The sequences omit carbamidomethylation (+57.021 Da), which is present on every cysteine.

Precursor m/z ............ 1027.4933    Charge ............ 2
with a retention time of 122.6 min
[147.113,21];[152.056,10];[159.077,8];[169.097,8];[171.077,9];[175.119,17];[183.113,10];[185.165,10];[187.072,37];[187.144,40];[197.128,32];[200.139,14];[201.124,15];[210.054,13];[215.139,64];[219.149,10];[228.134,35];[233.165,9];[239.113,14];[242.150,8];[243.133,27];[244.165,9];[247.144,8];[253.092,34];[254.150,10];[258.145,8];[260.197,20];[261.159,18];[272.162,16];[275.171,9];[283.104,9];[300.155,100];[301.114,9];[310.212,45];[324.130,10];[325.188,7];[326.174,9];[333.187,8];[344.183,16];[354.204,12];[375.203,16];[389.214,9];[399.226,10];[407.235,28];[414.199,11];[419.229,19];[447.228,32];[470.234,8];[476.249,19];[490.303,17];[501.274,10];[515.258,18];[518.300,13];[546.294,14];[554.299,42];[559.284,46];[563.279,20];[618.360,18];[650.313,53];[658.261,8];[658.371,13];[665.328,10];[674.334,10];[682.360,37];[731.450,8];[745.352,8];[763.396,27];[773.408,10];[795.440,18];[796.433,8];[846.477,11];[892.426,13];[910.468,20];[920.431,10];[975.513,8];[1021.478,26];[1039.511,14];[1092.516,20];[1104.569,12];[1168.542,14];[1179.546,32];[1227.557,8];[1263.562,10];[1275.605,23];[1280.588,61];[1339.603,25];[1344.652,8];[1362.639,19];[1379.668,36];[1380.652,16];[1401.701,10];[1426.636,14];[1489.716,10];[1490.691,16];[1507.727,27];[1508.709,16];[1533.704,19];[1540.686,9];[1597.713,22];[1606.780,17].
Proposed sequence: LTLEGNSGNEEDIQFM(+15.99)IK 0.99
Share of listed intensity explained: 30%
Cleavages seen: 14 of 17
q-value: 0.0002
Precursor neutral mass: 2052.972 Da
Order not shown by the fragments: L1-T2, L3-E4, G8-N9
Peak labels: 147.113 = y1 | 187.144 = a2 | 197.128 = b2-H2O | 215.139 = b2 | 260.197 = y2 | 283.104 = internal EGN-H2O | 301.114 = internal EGN | 310.212 = b3-H2O | 344.183 = internal TLE | 407.235 = y3 | 414.199 = internal LEGN | 490.303 = y4-CH4SO | 554.299 = y4 | 618.360 = y5-CH4SO | 665.328 = y5-NH3 | 682.360 = y5 | 795.440 = y6 | 910.468 = y7 | 920.431 = y16^2+ | 975.513 = y8-CH4SO | 1039.511 = y8 | 1168.542 = y9 | 1339.603 = y11 | 1426.636 = y12 | 1540.686 = y13 | 1597.713 = y14
Likely co-fragmented peptide: GELFVQVTSAEELSSSNQK, 2+, precursor 1027.01. Ions: 187.072 = b2 | 275.171 = y2 | 300.155 = b3 | 389.214 = y3 | 476.249 = y4 | 546.294 = b5 | 563.279 = y5 | 650.313 = y6 | 763.396 = y7 | 1021.478 = y9 | 1092.516 = y10 | 1179.546 = y11 | 1280.588 = y12 | 1379.668 = y13 | 1507.727 = y14 | 1606.780 = y15

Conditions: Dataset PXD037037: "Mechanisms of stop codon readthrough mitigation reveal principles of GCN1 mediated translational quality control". The study's record names Caenorhabditis elegans and Homo sapiens. The proteins underwent trypsin digestion. The mass spectrometer used was Q Exactive HF, with HCD as the fragmentation method.